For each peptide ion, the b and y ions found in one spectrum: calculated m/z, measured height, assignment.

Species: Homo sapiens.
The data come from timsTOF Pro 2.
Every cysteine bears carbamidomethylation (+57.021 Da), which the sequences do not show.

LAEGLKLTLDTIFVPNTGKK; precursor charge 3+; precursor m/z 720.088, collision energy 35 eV
[
(275.208 221) "y2"
(322.690 655) "y6(2+)"
(371.193 303) "b4"
(433.277 338) "y4"
(445.758 345) "y8(2+)"
(502.300 269) "y9(2+)"
(527.811 166) "b10(2+)"
(547.320 145) "y5"
(578.335 290) "b11(2+)"
(610.338 152) "y11(2+)"
(612.372 303) "b6"
(634.877 317) "b12(2+)"
(644.373 1000) "y6"
(708.411 145) "b13(2+)"
(725.456 186) "b7"
(743.441 166) "y7"
(773.946 69) "y14(2+)"
(826.503 241) "b8"
(890.509 786) "y8"
(923.046 207) "y17(2+)"
(939.587 172) "b9"
(1003.594 448) "y9"
(1023.086 172) "y19(2+)"
(1054.614 345) "b10"
(1104.641 83) "y10"
(1155.662 462) "b11"
(1219.668 255) "y11"
(1268.746 324) "b12"
]

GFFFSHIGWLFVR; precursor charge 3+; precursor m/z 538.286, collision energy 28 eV
[
(421.256 288) "y3"
(514.295 1000) "y8(2+)"
(534.340 329) "y4"
(557.811 575) "y9(2+)"
(631.346 343) "y10(2+)"
(704.880 329) "y11(2+)"
(720.419 548) "y5"
(777.441 603) "y6"
(778.414 301) "y12(2+)"
(890.525 137) "y7"
(1027.584 630) "y8"
(1114.616 616) "y9"
]

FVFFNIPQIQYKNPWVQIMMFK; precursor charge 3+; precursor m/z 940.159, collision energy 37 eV
[
(394.213 506) "b3"
(556.262 682) "y4"
(590.306 1000) "y9(2+)"
(655.324 294) "b5"
(669.346 129) "y5"
(768.408 129) "b6"
(1026.034 365) "y16(2+)"
(1082.576 129) "y17(2+)"
(1139.597 682) "y18(2+)"
(1213.132 118) "y19(2+)"
(1286.666 906) "y20(2+)"
]

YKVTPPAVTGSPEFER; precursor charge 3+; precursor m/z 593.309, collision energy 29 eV
[
(304.162 115) "y2"
(339.166 793) "y5(2+)"
(379.216 862) "b7(2+)"
(382.682 460) "y6(2+)"
(391.234 310) "b3"
(428.750 333) "b8(2+)"
(451.230 828) "y3"
(479.274 437) "b9(2+)"
(492.282 862) "b4"
(551.301 264) "b11(2+)"
(580.273 632) "y4"
(589.334 253) "b5"
(595.296 736) "y11(2+)"
(643.822 333) "y12(2+)"
(677.325 1000) "y5"
(686.387 460) "b6"
(757.424 667) "b7"
(764.357 506) "y6"
(821.379 483) "y7"
(856.493 115) "b8"
(922.427 621) "y8"
(957.540 689) "b9"
(1021.495 287) "y9"
(1092.532 414) "y10"
]

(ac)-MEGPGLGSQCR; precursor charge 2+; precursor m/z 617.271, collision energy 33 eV
[
(303.101 414) "b2"
(360.122 212) "b3"
(463.208 779) "y3"
(514.197 490) "b5"
(550.240 221) "y4"
(607.262 1000) "y5"
(720.346 115) "y6"
(777.367 154) "y7"
(874.420 240) "y8"
(931.441 692) "y9"
]

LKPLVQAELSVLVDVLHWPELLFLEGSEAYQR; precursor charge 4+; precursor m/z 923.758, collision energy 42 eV
[
(466.241 1000) "y3"
(537.278 427) "y4"
(600.288 438) "y10(2+)"
(646.403 115) "b12(2+)"
(666.321 677) "y5"
(713.372 115) "y12(2+)"
(753.353 375) "y6"
(810.374 635) "y7"
(928.056 104) "b17(2+)"
(939.417 104) "y8"
(1021.096 552) "b18(2+)"
(1052.501 260) "y9"
(1134.144 490) "b20(2+)"
(1151.579 104) "y19(2+)"
(1190.686 146) "b21(2+)"
(1199.569 240) "y10"
(1307.189 260) "y22(2+)"
(1320.762 104) "b23(2+)"
(1407.247 250) "y24(2+)"
]

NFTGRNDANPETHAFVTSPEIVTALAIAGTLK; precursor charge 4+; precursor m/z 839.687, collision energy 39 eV
[
(361.245 574) "y3"
(418.266 639) "y4"
(479.800 344) "y10(2+)"
(489.303 672) "y5"
(576.289 459) "b5"
(602.387 721) "y6"
(673.424 1000) "y7"
(690.332 328) "b6"
(698.924 410) "y14(2+)"
(727.824 197) "b13(2+)"
(763.343 197) "b14(2+)"
(786.508 459) "y8"
(857.545 344) "y9"
(886.411 885) "b16(2+)"
(936.935 443) "b17(2+)"
(958.593 935) "y10"
(980.451 606) "b18(2+)"
(990.439 410) "b9"
(1028.977 853) "b19(2+)"
(1057.662 541) "y11"
(1070.604 164) "y21(2+)"
(1093.499 803) "b20(2+)"
(1150.041 820) "b21(2+)"
(1199.575 394) "b22(2+)"
(1216.534 820) "b11"
]